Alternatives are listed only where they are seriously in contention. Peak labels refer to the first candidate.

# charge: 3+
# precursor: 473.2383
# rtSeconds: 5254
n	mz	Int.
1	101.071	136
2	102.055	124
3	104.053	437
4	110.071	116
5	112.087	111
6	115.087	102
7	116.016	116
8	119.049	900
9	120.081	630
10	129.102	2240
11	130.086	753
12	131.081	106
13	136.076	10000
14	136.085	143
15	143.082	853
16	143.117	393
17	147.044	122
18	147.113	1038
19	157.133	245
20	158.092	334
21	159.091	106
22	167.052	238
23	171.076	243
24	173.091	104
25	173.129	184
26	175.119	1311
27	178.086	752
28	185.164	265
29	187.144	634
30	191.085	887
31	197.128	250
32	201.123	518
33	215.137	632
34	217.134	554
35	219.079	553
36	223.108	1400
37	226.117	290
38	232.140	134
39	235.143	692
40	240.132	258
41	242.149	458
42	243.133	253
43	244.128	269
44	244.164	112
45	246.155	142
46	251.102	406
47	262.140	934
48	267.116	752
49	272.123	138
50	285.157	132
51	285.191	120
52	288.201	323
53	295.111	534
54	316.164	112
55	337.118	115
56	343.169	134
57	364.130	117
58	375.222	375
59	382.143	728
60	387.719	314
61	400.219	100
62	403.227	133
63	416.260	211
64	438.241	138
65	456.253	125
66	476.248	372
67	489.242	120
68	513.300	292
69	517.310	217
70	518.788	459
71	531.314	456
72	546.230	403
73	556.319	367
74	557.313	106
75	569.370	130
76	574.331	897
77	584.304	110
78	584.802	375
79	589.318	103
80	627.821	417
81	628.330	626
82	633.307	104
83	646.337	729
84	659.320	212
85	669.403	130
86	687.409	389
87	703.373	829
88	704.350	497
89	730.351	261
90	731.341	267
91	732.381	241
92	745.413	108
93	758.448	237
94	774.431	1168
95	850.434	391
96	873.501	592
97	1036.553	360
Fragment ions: immonium Y 136.076; y1-H2O 129.102; a2 223.108; y7 774.431; y1 147.113; y2 262.140; int SM-CO 191.085; y1-NH3 130.086; int MY-CO 267.116; y6 646.337; b3 382.143; y6-H2O 628.330; y8 873.501; int SM 219.079; int MY 295.111; y9^2+ 518.788; y5 531.314; immonium M 104.053; y11^2+ 627.821; b2 251.102; y3 375.222; y9 1036.553; y7^2+ 387.719; y5-H2O 513.300; y2-H2O 244.128; int DGV 272.123; b3-H2O 364.130; y10^2+ 584.304; int VKDG 400.219
Peptide: YSMYVKDGVIDK
Confidence in the match: confident
Other candidates: none
PTMs: none
Theoretical neutral mass: 1416.6959 Da
Mass error: -2.0 ppm
Explained intensity: 57%
Bond coverage: 10 of 11
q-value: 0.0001
Residues whose order the peaks leave open: G8-V9

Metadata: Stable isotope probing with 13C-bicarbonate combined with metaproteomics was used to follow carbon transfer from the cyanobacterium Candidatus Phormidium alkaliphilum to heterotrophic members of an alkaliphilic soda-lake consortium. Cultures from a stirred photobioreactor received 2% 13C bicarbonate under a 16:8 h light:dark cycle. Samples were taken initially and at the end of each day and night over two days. Cleaved with trypsin. Spectra were acquired by HCD fragmentation; the instrument was Q Exactive.